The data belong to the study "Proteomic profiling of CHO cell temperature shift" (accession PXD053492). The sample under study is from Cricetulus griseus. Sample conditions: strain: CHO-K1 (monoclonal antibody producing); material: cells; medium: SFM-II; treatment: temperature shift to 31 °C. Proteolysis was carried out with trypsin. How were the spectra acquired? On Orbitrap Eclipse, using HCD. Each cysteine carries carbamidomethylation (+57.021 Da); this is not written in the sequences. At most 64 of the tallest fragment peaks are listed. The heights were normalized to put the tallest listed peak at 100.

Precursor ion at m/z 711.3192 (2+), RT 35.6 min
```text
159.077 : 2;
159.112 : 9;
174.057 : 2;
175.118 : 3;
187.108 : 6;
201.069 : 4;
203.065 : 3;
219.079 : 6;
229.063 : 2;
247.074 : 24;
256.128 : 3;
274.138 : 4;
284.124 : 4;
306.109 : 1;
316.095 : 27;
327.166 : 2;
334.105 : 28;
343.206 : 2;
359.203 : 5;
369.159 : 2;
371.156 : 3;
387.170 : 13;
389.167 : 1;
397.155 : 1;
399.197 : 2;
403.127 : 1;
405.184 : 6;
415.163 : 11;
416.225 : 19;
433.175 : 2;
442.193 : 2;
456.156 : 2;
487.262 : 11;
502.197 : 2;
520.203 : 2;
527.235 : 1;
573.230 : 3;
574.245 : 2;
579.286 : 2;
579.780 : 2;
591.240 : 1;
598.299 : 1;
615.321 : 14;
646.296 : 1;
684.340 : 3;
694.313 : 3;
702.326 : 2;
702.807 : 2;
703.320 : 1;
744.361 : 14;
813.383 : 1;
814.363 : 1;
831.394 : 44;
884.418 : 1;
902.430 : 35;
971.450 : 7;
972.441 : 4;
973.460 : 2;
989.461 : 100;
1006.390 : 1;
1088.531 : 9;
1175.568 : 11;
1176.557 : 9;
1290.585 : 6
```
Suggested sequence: MDSVSASEQAGPSR
ID confidence: firm, 99%
Mods: none
Precursor mass error: -1.0 ppm
Backbone bonds with an ion: 12 of 13
Precursor neutral mass: 1420.624 Da
Assigned peaks: internal-SA 159.077; internal-SV-CO 159.112; y1+ 175.118; internal-SV 187.108; internal-DS 203.065; a2+ 219.079; b2-H2O+ 229.063; b2+ 247.074; internal-SVS-H2O 256.128; internal-SVS 274.138; a3+ 306.109; b3-H2O+ 316.095; b3+ 334.105; y3+ 359.203; internal-DSVS 389.167; y4-NH3+ 399.197; b4-H2O+ 415.163; y4+ 416.225; b4+ 433.175; y5+ 487.262; b5-H2O+ 502.197; b5+ 520.203; b6-H2O+ 573.230; y12-H2O++ 579.286; b6+ 591.240; y6-NH3+ 598.299; y6+ 615.321; p-NH3++ 702.807; y7+ 744.361; y8-H2O+ 813.383; y8-NH3+ 814.363; y8+ 831.394; y9-H2O+ 884.418; y9+ 902.430; y10-H2O+ 971.450; y10-NH3+ 972.441; y10+ 989.461; y11+ 1088.531; y12+ 1175.568; y13+ 1290.585